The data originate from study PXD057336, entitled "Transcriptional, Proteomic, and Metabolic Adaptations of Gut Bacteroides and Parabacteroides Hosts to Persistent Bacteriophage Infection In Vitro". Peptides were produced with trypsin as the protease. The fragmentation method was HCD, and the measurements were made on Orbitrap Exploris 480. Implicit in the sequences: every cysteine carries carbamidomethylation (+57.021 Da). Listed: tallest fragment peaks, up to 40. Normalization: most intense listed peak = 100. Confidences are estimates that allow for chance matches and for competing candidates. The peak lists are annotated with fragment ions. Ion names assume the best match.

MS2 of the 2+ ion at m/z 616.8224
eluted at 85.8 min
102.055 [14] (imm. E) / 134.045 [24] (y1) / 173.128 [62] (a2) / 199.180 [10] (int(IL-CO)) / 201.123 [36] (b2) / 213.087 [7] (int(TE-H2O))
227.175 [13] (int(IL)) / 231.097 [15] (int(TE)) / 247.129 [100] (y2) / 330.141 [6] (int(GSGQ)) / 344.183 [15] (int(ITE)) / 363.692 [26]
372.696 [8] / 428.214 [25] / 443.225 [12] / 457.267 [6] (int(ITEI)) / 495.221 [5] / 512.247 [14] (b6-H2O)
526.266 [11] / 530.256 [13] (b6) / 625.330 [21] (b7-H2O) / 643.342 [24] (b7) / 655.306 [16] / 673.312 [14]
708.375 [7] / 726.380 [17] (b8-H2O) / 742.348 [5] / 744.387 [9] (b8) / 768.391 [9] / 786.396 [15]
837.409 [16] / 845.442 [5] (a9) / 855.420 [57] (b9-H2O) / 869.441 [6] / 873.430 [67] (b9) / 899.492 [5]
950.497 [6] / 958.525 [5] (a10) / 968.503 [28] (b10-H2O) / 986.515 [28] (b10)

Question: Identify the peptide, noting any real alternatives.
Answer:
* TVGSGQITEILD, 99%

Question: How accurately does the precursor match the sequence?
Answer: Calculated m/z 616.8221 implies an error of +0.5 ppm.